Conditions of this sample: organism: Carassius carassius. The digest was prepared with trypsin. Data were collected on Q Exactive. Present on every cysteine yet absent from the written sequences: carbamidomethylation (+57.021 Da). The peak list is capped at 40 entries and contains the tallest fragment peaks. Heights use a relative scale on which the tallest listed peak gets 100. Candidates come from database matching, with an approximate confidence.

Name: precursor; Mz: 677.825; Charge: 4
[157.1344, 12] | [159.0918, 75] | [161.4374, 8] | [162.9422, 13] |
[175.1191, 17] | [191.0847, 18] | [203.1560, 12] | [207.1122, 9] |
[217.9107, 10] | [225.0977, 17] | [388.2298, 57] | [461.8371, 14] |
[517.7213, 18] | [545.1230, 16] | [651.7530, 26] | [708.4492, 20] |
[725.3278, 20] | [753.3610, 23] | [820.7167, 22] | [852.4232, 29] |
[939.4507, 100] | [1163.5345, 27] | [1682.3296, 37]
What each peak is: 175.1191 -> y1 | 388.2298 -> y3 | 753.3610 -> y6 | 852.4232 -> y7 | 939.4507 -> y8 | 1163.5345 -> y10 | 191.0847 -> a2 | 225.0977 -> internal SH | 159.0918 -> W immonium
Peptide call: SMDEWDKLALWAVSHSVYSDNVR 90%
Calculated monoisotopic mass: 2707.2701 Da; Share of listed intensity explained: 60%; Bond coverage: 6 of 22; Measured neutral mass: 2707.271 Da